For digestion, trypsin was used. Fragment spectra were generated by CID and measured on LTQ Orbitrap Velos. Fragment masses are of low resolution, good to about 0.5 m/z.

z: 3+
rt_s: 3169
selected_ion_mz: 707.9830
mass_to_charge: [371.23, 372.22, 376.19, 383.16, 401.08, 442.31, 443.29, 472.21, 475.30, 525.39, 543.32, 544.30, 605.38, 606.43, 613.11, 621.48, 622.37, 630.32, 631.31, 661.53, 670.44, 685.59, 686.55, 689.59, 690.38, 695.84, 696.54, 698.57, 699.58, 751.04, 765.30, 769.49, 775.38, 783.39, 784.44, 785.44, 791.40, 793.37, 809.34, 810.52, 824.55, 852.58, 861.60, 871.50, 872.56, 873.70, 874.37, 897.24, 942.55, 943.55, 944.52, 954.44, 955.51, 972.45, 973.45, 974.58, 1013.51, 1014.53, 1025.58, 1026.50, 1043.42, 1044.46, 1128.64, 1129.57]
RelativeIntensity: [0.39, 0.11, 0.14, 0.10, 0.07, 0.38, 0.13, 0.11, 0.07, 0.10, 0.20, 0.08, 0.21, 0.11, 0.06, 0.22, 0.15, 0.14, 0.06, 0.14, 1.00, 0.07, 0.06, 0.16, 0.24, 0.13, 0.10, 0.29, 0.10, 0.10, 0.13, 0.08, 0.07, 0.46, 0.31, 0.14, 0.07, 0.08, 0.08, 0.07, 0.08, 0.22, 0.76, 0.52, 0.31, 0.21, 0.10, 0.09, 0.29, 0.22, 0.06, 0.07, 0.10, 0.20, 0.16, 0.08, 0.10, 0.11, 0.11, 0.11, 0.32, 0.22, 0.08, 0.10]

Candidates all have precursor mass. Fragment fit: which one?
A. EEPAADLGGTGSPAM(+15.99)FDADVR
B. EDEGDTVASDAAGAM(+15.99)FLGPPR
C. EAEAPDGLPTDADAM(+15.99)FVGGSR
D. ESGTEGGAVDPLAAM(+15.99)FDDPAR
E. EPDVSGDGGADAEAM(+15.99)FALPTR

C
b and y ions matched: 4 for A, 1 for B, 13 for C, 2 for D and 1 for E.

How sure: 99%
Explained peaks: 376.19 = y4, 383.16 = b4-H2O, 401.08 = b4, 475.30 = y5, 605.38 = y6-NH3, 606.43 = y6-NH3 M+1, 670.44 = y13++ or b7, 751.04 = b15++, 765.30 = b8-H2O, 769.49 = y7, 783.39 = b8, 824.55 = b16++, 861.60 = y17++, 874.37 = b17++, 897.24 = y18++, 955.51 = y9